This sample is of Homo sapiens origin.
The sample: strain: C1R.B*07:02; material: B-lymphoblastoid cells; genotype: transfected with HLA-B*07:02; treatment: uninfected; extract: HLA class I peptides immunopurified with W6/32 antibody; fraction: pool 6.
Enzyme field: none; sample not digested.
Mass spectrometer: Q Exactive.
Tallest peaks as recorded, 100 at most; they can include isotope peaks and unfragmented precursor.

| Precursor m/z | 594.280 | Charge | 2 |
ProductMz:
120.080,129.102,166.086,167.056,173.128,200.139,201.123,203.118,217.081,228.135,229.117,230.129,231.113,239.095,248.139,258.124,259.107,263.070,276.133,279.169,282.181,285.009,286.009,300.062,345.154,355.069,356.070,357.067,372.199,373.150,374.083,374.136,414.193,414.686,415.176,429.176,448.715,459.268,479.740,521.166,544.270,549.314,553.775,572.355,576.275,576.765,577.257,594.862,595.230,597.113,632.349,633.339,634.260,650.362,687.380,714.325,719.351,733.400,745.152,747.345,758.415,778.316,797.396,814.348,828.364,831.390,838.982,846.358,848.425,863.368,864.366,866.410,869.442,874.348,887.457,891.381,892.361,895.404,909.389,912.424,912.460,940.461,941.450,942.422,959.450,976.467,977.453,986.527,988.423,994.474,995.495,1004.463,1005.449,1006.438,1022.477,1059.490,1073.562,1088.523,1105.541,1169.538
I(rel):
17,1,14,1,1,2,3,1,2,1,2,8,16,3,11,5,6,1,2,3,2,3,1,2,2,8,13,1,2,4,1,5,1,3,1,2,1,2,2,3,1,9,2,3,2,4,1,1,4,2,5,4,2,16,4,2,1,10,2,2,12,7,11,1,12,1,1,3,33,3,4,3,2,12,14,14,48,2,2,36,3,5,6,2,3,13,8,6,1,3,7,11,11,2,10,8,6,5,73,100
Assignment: QFDM[+15.9949]TRNLF (99%)
Mods: oxidation on M4
Formula: C52H78N14O16S
Calculated monoisotopic mass: 1186.5441 Da
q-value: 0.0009
Source protein: RAD50-interacting protein 1 (RINT1, Q6NUQ1)
Location: 705-713
Fragment matches: 120.080 immonium F, 166.086 y1+, 248.139 a2+, 258.124 b2-H2O+, 259.107 b2-NH3+, 276.133 b2+, 279.169 y2+, 372.199 int. TRN, 373.150 b3-H2O+, 374.136 b3-NH3+, 521.166 b4-NH3+, 549.314 y4+, 632.349 y5-H2O+, 633.339 y5-NH3+, 650.362 y5+, 733.400 y6-CH4SO+, 778.316 b6-NH3+, 797.396 y6+, 848.425 y7-CH4SO+, 891.381 b7-H2O+, 892.361 b7-NH3+, 895.404 y7-NH3+, 909.389 b7+, 912.424 y7+, 994.474 a8+, 995.495 y8-CH4SO+, 1004.463 b8-H2O+, 1005.449 b8-NH3+, 1022.477 b8+, 1059.490 y8+